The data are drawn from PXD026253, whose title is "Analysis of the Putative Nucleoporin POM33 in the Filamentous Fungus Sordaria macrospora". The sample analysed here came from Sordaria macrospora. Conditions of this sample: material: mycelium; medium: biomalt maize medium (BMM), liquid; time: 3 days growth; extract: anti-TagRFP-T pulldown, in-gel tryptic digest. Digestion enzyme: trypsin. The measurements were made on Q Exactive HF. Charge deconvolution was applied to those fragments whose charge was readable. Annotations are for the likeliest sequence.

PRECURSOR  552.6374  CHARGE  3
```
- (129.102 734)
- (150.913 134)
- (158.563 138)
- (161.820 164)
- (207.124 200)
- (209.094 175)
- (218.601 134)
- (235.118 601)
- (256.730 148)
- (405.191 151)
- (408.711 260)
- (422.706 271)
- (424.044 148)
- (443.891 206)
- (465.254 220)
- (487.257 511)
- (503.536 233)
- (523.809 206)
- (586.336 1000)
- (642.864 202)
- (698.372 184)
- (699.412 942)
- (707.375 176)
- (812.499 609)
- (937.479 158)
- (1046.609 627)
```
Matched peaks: y5+ 487.257, y6+ 586.336, y7+ 699.412, y8+ 812.499, y10+ 1046.609, y10++ 523.809, y12++ 642.864, y13++ 707.375, b7++ 422.706, y13-H2O++ 698.372, internal HP-CO 207.124, internal HP 235.118
Peptide call: NKETHPHIIVGTPGR (confidence 99%)
Mods: none
Calculated monoisotopic mass: 1654.8903 Da
Mass error: +0.0 ppm
Matched intensity: 65%
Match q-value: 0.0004
From protein: ATP-dependent RNA helicase SUB2 (SMACR_05233, A0A8S8ZT97)
Protein positions: 168-182
Protein's organism: Sordaria macrospora